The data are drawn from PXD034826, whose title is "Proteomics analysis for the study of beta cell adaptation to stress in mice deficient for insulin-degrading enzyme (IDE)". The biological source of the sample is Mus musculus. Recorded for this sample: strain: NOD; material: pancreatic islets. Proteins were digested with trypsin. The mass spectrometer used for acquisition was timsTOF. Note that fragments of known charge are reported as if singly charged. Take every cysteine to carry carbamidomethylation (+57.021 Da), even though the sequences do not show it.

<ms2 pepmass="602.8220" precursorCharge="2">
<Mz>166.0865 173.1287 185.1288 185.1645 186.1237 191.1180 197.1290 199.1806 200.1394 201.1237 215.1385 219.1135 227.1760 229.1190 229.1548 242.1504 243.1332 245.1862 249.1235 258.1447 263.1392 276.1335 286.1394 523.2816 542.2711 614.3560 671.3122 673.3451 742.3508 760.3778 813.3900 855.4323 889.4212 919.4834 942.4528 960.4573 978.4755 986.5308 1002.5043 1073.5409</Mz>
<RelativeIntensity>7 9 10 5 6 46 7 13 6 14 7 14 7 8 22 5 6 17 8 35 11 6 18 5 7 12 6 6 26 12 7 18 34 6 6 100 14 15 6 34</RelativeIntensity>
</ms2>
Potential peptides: {"AFGFSHLEALL": "firm, 99%"}
Modified residues: none
Chemical formula: C58H85N13O15
Monoisotopic mass: 1203.6288 Da
Precursor mass error: +0.5 ppm
Intensity explained: 52%
Backbone bonds with an ion: 6 of 10
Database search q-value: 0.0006
Protein: Ubiquitin thioesterase OTUB1 (Otub1, Q7TQI3)
Species: Mus musculus
Observed mass: 1203.629 Da
Cleavage: one end was not made by the enzyme
Residues whose order the peaks leave open: A1-F2, F4-L7
Matched peaks: 245.1862 -> y(2) +LL; 986.5308 -> y(9); 219.1135 -> b(2) +AF; 276.1335 -> b(3) +G; 760.3778 -> b(7); 889.4212 -> b(8) +E; 960.4573 -> b(9) +A; 1073.5409 -> b(10) +L; 227.1760 -> y(2)-H2O; 942.4528 -> b(9)-H2O; 191.1180 -> a(2); 185.1288 -> int. AL; 215.1385 -> int. LE-CO; 243.1332 -> int. LE